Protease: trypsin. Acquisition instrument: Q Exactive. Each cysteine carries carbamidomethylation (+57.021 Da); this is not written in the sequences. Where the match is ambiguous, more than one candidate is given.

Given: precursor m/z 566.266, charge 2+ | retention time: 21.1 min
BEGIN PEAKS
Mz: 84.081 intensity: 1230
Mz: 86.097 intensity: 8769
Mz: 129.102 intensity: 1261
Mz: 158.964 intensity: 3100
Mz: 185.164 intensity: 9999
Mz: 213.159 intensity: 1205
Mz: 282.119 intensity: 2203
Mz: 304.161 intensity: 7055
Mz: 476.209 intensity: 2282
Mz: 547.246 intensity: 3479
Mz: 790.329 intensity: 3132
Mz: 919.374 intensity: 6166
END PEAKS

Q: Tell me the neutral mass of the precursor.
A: Take the m/z, subtract 1.00728, multiply what remains by 2, and you get 1130.517 Da.

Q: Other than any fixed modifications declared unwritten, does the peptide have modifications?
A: The answer is no.

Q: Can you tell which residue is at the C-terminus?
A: Arginine, i.e. R.

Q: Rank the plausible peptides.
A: VIENEAGDER
How sure: very strong
Lower-ranked matches: none close

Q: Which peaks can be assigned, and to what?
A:
- imm L/I, 86.10
- a2, 185.16
- b2, 213.16
- y2, 304.16
- y4, 476.21
- y5, 547.25
- y7, 790.33
- y8, 919.37

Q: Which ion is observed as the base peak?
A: The peak at m/z 185.164 is assigned to a2, which represents the first 2 residues (VI), charge 1+, minus CO.

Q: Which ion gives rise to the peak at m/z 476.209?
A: For m/z 476.209, the assignment is y4: the last 4 residues (GDER), charge 1+.

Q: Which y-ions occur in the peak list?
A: y2, y4, y5, y7 and y8.

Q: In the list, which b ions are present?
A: b2.